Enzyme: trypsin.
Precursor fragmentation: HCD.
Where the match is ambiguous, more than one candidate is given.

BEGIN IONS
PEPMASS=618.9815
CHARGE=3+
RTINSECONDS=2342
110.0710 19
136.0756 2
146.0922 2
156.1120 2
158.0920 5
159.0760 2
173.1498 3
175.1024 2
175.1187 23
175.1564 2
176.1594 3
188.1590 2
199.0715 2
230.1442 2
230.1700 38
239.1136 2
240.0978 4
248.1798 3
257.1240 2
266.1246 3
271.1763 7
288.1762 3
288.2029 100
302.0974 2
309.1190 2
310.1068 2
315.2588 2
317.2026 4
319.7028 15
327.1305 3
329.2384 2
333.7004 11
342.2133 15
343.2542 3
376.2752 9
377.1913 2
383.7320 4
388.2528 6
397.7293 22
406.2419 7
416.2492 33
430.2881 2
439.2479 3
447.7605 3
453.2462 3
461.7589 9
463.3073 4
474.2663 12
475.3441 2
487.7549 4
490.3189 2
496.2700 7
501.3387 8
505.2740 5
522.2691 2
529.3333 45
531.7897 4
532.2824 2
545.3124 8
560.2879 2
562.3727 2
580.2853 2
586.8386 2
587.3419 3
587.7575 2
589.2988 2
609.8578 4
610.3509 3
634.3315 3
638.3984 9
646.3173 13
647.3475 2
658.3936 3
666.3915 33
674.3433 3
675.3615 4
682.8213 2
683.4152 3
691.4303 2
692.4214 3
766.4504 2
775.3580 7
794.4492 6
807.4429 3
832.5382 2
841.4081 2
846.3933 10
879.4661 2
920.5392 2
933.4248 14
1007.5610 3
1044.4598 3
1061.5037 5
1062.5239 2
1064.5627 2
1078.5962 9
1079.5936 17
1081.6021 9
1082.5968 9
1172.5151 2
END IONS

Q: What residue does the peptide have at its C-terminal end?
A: R, that is, arginine.

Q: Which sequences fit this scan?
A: {"(tmt)-WIHQQSAEGDADIR": "firm, 99%"}

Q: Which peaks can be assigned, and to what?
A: 175.12: y1; 288.20: y2; 474.27: y4; 589.30: y5; 646.32: y6; 775.36: y7; 846.39: y8; 933.42: y9; 416.25: b1; 529.33: b2; 666.39: b3; 333.70: b3^2; 794.45: b4; 397.73: b4^2; 461.76: b5^2; 505.27: b6^2; 158.09: y1-NH3; 271.18: y2-NH3; 1044.46: y10-NH3; 1172.52: y11-NH3; 453.25: b5-NH3^2; 496.27: b6-H2O^2; 531.79: b7-H2O^2; 532.28: b7-NH3^2; 682.82: b10-NH3^2; 388.25: a1; 501.34: a2; 638.40: a3; 766.45: a4; 159.08: internal-SA; 257.12: internal-QQ; 266.12: internal-HQ; 302.10: internal-EGD; 110.07: imm. H; 230.17: tag ion